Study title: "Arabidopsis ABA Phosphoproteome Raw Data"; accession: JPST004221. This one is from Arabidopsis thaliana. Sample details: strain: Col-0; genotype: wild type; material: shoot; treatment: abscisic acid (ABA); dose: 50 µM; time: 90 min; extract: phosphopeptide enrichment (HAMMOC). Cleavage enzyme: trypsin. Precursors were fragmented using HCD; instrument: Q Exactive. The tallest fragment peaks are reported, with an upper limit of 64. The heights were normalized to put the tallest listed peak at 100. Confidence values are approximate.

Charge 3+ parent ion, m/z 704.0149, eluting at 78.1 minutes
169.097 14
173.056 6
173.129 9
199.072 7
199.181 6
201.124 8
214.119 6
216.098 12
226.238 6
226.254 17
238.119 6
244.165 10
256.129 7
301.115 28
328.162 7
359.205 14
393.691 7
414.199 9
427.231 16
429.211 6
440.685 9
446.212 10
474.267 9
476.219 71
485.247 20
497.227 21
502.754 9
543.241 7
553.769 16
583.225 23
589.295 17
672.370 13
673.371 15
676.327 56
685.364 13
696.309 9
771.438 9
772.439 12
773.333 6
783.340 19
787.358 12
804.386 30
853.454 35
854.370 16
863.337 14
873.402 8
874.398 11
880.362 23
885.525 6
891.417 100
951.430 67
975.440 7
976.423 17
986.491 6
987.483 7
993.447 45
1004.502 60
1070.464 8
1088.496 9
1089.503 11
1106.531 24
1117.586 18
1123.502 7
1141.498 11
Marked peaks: 173.129: LS-CO internal, 201.124: LS internal, 214.119: b3, 216.098: NT internal, 328.162: b4, 393.691: y7-H2O^2, 429.211: b5, 446.212: y8^2, 474.267: y4, 502.754: y9^2, 589.295: y5, 676.327: y6, 787.358: y7-NH3, 804.386: y7, 863.337: b8-NH3, 873.402: y8-H2O, 874.398: y8-NH3, 880.362: b8, 891.417: y8, 975.440: b9-H2O, 976.423: b9-NH3, 986.491: y9-H2O, 987.483: y9-NH3, 993.447: b9, 1004.502: y9, 1089.503: b10-NH3, 1106.531: b10, 1117.586: y10
Peptide: AAANTYC[Carbamidomethyl]QLLLSQSDNNVK (almost certain)
Modified residues: carbamidomethylation on C7; Molecular formula: C88H144N26O32S; Calculated mass: 2109.0161 Da; Explained intensity: 49%; Cleavages seen: 11 of 18; Neutral mass: 2109.023 Da; Stretches of unproven order: Y6-Q8, N16-K19